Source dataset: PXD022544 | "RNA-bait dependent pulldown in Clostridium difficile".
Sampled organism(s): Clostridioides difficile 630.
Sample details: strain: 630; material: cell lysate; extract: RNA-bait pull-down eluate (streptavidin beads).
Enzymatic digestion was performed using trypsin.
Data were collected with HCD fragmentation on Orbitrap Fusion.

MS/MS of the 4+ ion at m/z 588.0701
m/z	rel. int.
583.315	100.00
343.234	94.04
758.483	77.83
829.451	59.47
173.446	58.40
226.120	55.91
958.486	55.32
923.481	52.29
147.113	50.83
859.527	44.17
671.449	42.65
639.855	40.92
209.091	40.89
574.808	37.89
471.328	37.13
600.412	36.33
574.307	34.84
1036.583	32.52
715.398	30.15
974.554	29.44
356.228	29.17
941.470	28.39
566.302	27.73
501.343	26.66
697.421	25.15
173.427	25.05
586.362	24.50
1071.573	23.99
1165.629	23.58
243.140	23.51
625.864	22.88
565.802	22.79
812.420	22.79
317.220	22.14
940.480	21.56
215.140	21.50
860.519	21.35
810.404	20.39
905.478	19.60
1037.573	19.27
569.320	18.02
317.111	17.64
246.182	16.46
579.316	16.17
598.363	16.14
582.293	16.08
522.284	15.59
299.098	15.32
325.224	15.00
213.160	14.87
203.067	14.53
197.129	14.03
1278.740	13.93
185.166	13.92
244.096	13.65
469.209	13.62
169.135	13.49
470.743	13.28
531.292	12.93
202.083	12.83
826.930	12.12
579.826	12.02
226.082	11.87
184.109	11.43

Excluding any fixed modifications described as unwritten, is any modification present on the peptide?
No, nothing to report.

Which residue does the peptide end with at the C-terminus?
Lysine [K].

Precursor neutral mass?
Result 2348.251 Da; calc: (m/z − 1.00728) × 4.

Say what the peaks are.
147.113 is y1 +K, 246.182 is y2 +V, 343.234 is y3 +P, 471.328 is y4 +K, 586.362 is y5 +D, 715.398 is y6 +E, 829.451 is y7 +N, 958.486 is y8 +E, 1071.573 is y9 +I, 826.930 is y14^2+, 243.140 is b2 +NK, 356.228 is b3 +L, 598.363 is b5 +EI, 697.421 is b6 +V, 1036.583 is b9 +HTT, 1165.629 is b10 +E, 583.315 is b10^2+, 639.855 is b11^2+ +I, 325.224 is y3-H2O, 569.320 is y5-NH3, 812.420 is y7-NH3, 940.480 is y8-H2O, 941.470 is y8-NH3, 470.743 is y8-H2O^2+, 226.120 is b2-NH3, 574.307 is b10-H2O^2+, 574.808 is b10-NH3^2+, 169.135 is int(PV-CO), 185.166 is int(IV-CO), 197.129 is int(PV), 213.160 is int(IV)

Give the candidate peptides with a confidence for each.
1) NKLEIVHTTEIIENEDKPVK, probability 99%

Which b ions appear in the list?
b2, b3, b5, b6, b9, b10 and b11.

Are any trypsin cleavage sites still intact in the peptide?
It contains 1, located after K2.